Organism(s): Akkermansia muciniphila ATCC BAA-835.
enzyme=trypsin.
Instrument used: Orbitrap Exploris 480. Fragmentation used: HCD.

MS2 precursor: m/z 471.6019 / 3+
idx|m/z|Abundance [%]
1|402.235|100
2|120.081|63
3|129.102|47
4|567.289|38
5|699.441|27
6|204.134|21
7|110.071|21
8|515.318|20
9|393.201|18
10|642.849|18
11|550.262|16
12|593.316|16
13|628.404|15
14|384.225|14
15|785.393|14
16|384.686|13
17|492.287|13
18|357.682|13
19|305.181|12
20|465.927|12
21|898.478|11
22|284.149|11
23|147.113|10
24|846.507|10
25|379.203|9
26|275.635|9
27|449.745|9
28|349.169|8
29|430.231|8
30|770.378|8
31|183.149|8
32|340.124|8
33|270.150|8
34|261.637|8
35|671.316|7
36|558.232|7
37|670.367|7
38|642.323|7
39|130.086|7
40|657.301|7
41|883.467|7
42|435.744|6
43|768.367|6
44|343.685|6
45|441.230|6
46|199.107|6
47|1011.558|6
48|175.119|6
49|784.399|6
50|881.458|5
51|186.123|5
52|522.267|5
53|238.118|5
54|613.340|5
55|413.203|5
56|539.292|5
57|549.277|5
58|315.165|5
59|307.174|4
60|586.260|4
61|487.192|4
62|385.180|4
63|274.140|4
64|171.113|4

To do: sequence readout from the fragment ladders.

For the precursor at m/z 471.6019 in charge state 3+, the neutral mass is 1411.784 Da.

y series, read from the C-terminus, beginning at water plus a proton (19.018):
y1 147.113: +128.095 = K
y2 204.134: +57.021 = G
y3 305.181: +101.047 = T
y4 402.235: +97.054 = P
y5 515.318: +113.083 = L/I
y6 628.404: +113.086 = L/I
y7 699.441: +71.037 = A
y8 846.507: +147.066 = F
From the final y ion to the whole peptide (MH+): 566.28 = a gap, not read here

b fragments, read from the N-terminus, starting with one proton (1.007):
b(n) 430.231: +429.224 = a gap, not read here
b(n) 567.289: +137.058 = H
b(n) 785.393: +218.104 = a gap that may be A + F (this step gives no order)
b(n) 898.478: +113.085 = L/I
b(n) 1011.558: +113.080 = L/I

Reading, N- to C-terminus: <429.224>HFALLPTGK (unresolved stretches are given as masses). L = Leu or Ile.

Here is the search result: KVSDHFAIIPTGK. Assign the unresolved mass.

429.224 = KVSD (calculated 429.222)
Peptide mass: 1411.782 Da (calculated).

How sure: near certain
Peak annotations: 402.235 y4 | 120.081 Imm-F | 129.102 y1-H2O | 567.289 b5 | 699.441 y7 | 204.134 y2 | 110.071 Imm-H | 515.318 y5 | 393.201 b7 2+ | 642.849 y12 2+ | 550.262 b5-NH3 | 593.316 y11 2+ | 628.404 y6 | 384.225 y4-H2O | 785.393 b7 | 384.686 b7-NH3 2+ | 492.287 y9 2+ | 357.682 b6 2+ | 305.181 y3 | 465.927 prec-NH3 3+ | 898.478 b8 | 284.149 b5 2+ | 147.113 y1 | 846.507 y8 | 275.635 b5-NH3 2+ | 449.745 b8 2+ | 349.169 b6-NH3 2+ | 430.231 b4 | 340.124 internal-SDH | 130.086 y1-NH3 | 768.367 b7-NH3 | 441.230 b8-NH3 2+ | 199.107 internal-PT | 1011.558 b9 | 881.458 b8-NH3 | 186.123 y2-H2O | 413.203 b4-NH3 | 539.292 a5 | 549.277 b5-H2O | 487.192 internal-SDHF | 171.113 internal-PT-CO